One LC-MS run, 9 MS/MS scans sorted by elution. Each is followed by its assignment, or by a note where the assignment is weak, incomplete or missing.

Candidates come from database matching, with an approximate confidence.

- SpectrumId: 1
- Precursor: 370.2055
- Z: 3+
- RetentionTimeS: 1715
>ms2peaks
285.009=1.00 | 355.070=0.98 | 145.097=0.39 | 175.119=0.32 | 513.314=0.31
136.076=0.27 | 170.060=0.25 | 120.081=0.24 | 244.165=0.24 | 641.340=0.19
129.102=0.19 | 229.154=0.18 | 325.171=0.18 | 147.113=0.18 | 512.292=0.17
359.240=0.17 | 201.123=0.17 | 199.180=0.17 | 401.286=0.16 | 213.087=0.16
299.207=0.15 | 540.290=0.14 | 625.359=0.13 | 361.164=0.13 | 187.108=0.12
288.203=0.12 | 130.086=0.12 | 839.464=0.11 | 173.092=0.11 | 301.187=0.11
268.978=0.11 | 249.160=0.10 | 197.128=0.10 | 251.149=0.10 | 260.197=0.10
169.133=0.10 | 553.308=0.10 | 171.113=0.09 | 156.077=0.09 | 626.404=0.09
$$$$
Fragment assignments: 129.10: y1-H2O; 130.09: y1-NH3; 145.10: a2; 147.11: y1; 173.09: b2; 260.20: y2; 839.46: y7
Best match: TAPDVDLHLK (confidence 90%)
Mods: none
Chemical formula: C49H81N13O16
Bond coverage: 4 of 9
Measured neutral mass: 1107.595 Da
Peptide ends: one end was not made by the enzyme

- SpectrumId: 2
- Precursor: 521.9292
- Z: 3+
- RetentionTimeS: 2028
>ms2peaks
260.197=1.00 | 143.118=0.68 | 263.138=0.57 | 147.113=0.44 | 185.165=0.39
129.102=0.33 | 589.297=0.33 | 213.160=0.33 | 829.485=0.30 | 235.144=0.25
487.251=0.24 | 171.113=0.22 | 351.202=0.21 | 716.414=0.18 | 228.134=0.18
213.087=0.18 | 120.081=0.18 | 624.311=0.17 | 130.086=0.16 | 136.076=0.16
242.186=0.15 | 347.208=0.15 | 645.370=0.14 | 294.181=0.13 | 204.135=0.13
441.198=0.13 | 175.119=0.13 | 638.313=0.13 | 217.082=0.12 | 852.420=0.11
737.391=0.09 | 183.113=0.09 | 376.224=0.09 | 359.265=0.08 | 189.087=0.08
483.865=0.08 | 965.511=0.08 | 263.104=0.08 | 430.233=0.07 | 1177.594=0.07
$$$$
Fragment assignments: 129.10: y1-H2O; 130.09: y1-NH3; 143.12: a2; 147.11: y1; 171.11: b2; 204.14: y2; 430.23: y4; 441.20: int(PDID); 487.25: y5; 589.30: y11++; 624.31: y6; 737.39: y7; 852.42: y8; 965.51: y9; 1177.59: y11
Best match: GIDTPDIDIHGPEGK (confidence 99%)
Mods: none
Chemical formula: C67H106N18O25
Bond coverage: 10 of 14
Measured neutral mass: 1562.766 Da
Peptide ends: one end was not made by the enzyme

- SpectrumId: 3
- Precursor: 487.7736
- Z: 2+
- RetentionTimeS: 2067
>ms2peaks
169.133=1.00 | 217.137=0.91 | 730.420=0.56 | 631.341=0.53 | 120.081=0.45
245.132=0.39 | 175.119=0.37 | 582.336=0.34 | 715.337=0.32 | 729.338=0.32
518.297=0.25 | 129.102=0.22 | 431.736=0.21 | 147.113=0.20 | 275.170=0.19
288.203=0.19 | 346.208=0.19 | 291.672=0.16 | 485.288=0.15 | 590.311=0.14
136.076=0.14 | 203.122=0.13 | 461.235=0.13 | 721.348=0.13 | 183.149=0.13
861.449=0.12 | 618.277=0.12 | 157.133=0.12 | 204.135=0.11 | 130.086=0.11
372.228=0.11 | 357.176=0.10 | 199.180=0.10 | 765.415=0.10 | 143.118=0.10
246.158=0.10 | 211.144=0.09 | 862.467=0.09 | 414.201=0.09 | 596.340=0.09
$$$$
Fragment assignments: 129.10: y1-H2O; 130.09: y1-NH3; 147.11: y1; 204.14: y2; 217.14: a2; 245.13: b2; 275.17: y3; 346.21: y4; 357.18: int(GLDA); 461.24: y5; 631.34: y7; 861.45: y9
Best match: LMVGLDAAGK (confidence 99%)
Mods: none
Chemical formula: C42H75N11O13S
Bond coverage: 8 of 9
Measured neutral mass: 973.533 Da
Peptide ends: one end was not made by the enzyme

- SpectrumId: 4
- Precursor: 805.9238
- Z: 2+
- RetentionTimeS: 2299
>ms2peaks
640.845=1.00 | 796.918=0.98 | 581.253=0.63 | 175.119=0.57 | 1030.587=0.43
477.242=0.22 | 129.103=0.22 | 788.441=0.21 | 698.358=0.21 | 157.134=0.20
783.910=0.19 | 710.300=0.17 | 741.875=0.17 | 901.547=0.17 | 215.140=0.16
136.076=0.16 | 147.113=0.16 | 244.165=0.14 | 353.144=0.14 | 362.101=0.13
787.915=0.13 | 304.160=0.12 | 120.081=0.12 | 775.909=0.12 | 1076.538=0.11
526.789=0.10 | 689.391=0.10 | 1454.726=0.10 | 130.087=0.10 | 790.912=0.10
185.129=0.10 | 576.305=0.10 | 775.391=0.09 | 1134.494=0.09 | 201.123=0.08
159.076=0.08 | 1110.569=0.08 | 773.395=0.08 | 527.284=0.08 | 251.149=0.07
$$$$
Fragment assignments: 175.12: y1; 353.14: b3; 477.24: y5; 576.31: y6; 581.25: b5; 689.39: y7; 698.36: y13++; 710.30: b6; 741.88: y14++; 796.92: prec-H2O++; 901.55: y9; 1030.59: y10
Best match: KSDIDEIVLVGGSTR, carrying a sodium ion in place of a proton (+21.982 Da) at an undetermined site (confidence 90%)
Measured neutral mass: 1609.833 Da

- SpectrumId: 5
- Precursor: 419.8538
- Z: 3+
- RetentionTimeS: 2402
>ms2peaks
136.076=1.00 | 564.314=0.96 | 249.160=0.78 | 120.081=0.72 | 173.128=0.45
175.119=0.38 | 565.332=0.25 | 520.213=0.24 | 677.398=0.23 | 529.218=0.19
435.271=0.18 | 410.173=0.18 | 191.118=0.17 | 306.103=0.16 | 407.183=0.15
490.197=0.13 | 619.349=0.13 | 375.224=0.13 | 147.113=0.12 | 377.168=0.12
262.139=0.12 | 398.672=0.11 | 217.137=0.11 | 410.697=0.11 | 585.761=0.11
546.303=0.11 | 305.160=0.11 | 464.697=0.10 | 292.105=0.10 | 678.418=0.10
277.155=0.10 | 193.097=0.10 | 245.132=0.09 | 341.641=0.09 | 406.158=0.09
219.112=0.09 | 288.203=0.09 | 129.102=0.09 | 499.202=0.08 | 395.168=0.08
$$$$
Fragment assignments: 173.13: a2; 175.12: y1; 288.20: y2; 464.70: y7++; 520.21: y8-H2O++; 529.22: y8++; 585.76: y9++
Best match: SLEDQVEMLR with a calcium ion in place of two protons (+37.947 Da) (unlocalised) (confidence 90%)
Measured neutral mass: 1256.540 Da

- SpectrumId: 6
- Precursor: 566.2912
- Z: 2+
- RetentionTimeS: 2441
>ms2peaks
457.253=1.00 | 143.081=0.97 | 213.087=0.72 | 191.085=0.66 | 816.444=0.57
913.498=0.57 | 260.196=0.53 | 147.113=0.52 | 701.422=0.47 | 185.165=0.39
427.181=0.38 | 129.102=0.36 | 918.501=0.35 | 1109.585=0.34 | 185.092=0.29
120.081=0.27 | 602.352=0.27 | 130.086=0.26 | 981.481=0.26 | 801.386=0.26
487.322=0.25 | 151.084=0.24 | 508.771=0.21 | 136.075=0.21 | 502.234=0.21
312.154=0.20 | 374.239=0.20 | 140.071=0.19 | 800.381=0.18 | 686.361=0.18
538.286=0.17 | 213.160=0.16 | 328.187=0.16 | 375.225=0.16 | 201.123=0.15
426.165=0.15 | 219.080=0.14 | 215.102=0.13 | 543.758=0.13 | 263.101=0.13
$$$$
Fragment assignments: 129.10: y1-H2O; 130.09: y1-NH3; 147.11: y1; 185.09: int(PD-CO); 191.09: a2; 213.09: int(PD); 215.10: int(DV); 219.08: b2; 260.20: y2; 312.15: int(PDV); 328.19: int(VDL); 374.24: y3; 427.18: int(PDVD); 457.25: y8++; 487.32: y4; 602.35: y5; 701.42: y6; 816.44: y7; 913.50: y8
Best match: SMPDVDLNLK (confidence 99%)
Mods: none
Chemical formula: C48H82N12O17S
Bond coverage: 8 of 9
Measured neutral mass: 1130.568 Da
Peptide ends: one end was not made by the enzyme

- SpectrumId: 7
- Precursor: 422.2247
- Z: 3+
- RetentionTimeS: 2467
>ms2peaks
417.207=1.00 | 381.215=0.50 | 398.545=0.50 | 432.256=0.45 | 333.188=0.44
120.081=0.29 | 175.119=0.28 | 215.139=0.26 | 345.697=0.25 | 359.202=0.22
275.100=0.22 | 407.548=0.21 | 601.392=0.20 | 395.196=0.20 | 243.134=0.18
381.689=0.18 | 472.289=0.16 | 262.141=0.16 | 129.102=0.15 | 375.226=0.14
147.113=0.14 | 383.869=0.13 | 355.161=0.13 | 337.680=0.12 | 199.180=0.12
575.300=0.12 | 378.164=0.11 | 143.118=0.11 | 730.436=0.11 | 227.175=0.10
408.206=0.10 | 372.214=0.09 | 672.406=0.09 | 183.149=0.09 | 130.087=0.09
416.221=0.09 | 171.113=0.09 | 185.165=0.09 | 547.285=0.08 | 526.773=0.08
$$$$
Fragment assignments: 175.12: y1; 333.19: y3; 398.55: y11+++; 416.22: prec-H2O+++; 432.26: y4
Best match: APILIATDVASR with a calcium ion in place of two protons (+37.947 Da) (unlocalised) (confidence 35%)
Measured neutral mass: 1263.652 Da

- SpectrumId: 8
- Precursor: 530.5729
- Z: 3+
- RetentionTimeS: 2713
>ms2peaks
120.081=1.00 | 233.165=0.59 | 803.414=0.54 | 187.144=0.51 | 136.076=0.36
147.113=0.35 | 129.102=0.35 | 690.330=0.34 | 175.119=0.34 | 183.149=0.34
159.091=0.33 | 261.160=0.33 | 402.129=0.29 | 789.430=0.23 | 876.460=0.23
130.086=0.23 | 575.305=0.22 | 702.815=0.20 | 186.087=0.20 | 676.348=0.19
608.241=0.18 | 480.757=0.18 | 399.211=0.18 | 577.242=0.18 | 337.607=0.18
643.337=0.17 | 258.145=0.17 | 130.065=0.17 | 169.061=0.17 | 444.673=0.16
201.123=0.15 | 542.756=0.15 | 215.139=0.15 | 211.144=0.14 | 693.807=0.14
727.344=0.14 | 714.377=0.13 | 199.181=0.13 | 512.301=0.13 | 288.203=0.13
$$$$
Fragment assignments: 120.08: imm(F); 129.10: y1-H2O; 130.09: y1-NH3; 147.11: y1; 169.06: b2-NH3; 186.09: b2; 258.15: y2-H2O; 575.31: y5; 577.24: y10-NH3++; 693.81: y12-H2O++; 702.82: y12++
Best match: GQFSTDELVAEVEK and a calcium ion in place of two protons (+37.947 Da), position not fixed by the fragments (confidence 40%)
Measured neutral mass: 1588.697 Da

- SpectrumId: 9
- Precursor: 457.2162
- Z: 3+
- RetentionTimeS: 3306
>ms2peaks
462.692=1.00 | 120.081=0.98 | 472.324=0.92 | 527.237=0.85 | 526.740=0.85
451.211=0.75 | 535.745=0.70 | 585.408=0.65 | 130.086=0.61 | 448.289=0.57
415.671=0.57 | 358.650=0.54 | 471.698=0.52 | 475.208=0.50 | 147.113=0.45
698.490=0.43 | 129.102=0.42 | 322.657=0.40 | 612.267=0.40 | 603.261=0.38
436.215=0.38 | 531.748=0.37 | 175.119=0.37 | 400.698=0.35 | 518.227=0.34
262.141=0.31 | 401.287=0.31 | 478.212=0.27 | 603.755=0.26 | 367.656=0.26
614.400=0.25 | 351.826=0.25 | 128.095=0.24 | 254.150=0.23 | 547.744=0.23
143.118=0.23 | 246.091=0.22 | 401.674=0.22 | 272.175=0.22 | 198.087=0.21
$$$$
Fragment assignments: 120.08: imm(F); 129.10: y1-H2O; 130.09: y1-NH3; 147.11: y1; 262.14: y2; 451.21: prec-H2O+++; 478.21: y8-H2O++; 526.74: y9-H2O++; 527.24: y9-NH3++; 535.75: y9++
Best match: EGIPALDNFLDK and a calcium ion in place of two protons (+37.947 Da), position not fixed by the fragments (confidence 40%)
Measured neutral mass: 1368.627 Da

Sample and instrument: organism=Homo sapiens. Sample details: strain: HBMEC (human brain microvascular endothelial cells). The digesting enzyme was trypsin. Fragment spectra were generated by HCD and measured on Q Exactive HF.